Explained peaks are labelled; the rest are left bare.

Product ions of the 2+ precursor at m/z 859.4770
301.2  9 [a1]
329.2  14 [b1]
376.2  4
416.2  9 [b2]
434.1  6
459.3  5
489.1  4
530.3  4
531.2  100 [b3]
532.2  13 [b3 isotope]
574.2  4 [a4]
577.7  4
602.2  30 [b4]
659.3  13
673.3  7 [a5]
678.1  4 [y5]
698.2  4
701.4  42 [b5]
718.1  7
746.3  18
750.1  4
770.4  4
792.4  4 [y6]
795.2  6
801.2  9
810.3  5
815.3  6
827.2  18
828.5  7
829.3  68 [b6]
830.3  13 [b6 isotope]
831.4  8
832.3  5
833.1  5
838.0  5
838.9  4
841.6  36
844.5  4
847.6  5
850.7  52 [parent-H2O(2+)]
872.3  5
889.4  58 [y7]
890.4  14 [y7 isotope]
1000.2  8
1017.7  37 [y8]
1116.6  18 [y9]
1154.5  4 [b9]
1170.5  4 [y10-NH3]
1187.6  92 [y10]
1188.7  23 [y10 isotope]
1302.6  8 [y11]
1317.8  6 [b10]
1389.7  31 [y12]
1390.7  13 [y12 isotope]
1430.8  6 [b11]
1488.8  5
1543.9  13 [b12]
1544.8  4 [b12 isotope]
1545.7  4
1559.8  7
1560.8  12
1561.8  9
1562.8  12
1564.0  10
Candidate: [TMT6plex]-VSDAVQPNNYLIR [0.99]
PTMs: a TMT 6/10/11-plex tag on the N-terminus
Formula: C73[13C]4H125N20[15N]O23
Explained intensity: 72%
Backbone bonds with an ion: 12 of 12
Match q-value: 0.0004

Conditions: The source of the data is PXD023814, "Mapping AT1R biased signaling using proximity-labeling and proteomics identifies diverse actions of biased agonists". Biological source: Homo sapiens. The study maps proteins near the angiotensin II type 1 receptor (AT1R) after stimulation with six ligands of different bias (full agonist, partial agonist, G protein-biased and beta-arrestin-biased agonists) at 90 s, 10 min and 60 min, using APEX peroxidase proximity labeling in receptor-overexpressing cells. Biotinylated proteins were enriched and quantified by multiplexed TMT proteomics, with four independent experiments per time point. Sample conditions: material: cells (streptavidin-enriched proximity-labeled proteins); genotype: doxycycline-inducible AT1R-APEX overexpression; extract: biotin-streptavidin enrichment; method: TMT multiplexed labeling, Orbitrap. The enzyme used for digestion was trypsin. The peptide ions were fragmented by CID. Fragments were measured at unit resolution, so match them within 0.5 m/z.